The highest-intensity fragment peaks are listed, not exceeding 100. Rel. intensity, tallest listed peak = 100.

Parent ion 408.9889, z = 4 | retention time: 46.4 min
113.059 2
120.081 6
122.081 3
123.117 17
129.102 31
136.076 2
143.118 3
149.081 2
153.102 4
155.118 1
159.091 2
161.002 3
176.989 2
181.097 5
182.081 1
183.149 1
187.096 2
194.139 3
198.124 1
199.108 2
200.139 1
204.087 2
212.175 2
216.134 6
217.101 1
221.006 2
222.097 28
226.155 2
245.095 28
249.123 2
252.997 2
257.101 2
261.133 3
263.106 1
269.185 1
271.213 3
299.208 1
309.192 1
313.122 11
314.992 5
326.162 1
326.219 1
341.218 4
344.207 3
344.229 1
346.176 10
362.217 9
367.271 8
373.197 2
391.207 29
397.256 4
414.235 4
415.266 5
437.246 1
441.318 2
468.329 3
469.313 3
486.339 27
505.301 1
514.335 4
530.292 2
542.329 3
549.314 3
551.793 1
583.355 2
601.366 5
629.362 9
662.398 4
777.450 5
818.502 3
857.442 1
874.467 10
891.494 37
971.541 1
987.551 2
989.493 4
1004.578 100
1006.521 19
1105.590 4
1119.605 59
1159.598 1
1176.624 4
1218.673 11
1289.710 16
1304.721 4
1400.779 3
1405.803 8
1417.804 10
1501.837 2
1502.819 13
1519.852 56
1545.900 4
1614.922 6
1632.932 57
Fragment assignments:
mz,ion
549.314,y4
662.398,y5 +L
818.502,y6 +R
1004.578,y7 +W
1119.605,y8 +D
1218.673,y9 +V
1289.710,y10 +A
1417.804,y11 +K
1545.900,y12 +K
216.134,b2 +SK
344.229,b3 +K
415.266,b4 +A
514.335,b5 +V
629.362,b6 +D
971.541,b8 +WR
362.217,b9^3 +L
1501.837,b12 +FRN
987.551,y7-NH3
551.793,y8-NH3^2
1400.779,y11-NH3
198.124,b2-H2O
199.108,b2-NH3
326.219,b3-H2O
397.256,b4-H2O
486.339,a5
601.366,a6
1632.932,p
299.208,int(KAV)
414.235,int(KAVD)
120.081,imm F
159.091,imm W
Sequence: SKKAVDWRLFRNI - very strong, 99%
Modified residues: none; Elemental formula: C75H121N23O18; Bonds covered: 10 of 12; Protein match: Sodium-dependent phosphate transporter 1 (SLC20A1, Q8WUM9); Position in protein: 638-650; Residues whose order the peaks leave open: F10-N12

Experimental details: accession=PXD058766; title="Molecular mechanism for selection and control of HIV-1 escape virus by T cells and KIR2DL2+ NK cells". Organisms in this study: Homo sapiens and Human immunodeficiency virus 1. Sample details: strain: CD4.221-C*12:02; material: B lymphoblastoid cells; treatment: HIV-1 NL4-3 PolV472A infection; genotype: virus Pol V472A mutant; time: 3 days post infection; extract: HLA class I peptides (W6/32 immunoprecipitation); fraction: odd fraction pool. The peptides were not produced by a protease digestion step. Instrument | Q Exactive HF.